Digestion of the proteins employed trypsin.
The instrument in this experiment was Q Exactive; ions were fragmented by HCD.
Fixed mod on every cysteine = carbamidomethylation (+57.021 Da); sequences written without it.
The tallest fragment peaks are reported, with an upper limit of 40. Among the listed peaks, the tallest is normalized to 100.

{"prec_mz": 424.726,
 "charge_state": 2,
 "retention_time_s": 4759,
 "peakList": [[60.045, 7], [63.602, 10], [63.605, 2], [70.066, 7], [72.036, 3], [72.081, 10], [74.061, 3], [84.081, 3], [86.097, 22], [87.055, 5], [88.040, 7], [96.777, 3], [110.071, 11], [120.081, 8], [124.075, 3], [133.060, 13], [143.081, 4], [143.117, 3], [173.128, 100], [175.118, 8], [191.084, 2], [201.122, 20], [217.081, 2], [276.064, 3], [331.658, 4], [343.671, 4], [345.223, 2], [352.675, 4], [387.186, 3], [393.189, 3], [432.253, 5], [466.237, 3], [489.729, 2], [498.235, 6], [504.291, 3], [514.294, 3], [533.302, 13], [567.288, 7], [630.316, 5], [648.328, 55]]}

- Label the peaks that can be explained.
  175.12 is y1+, 345.22 is y3+, 432.25 is y4+, 533.30 is y5+, 648.33 is y6+, 201.12 is b2+, 630.32 is y6-H2O+, 60.05 is a1+, 173.13 is a2+, 217.08 is internal-DT, 74.06 is immonium T, 86.10 is immonium L/I, 88.04 is immonium D

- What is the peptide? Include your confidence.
  SIDTSGIR - almost certain, 99%

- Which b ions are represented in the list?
  b2.

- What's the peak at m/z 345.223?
  The ion at m/z 345.223 is y3+, corresponding to the last 3 residues (GIR), charge 1+.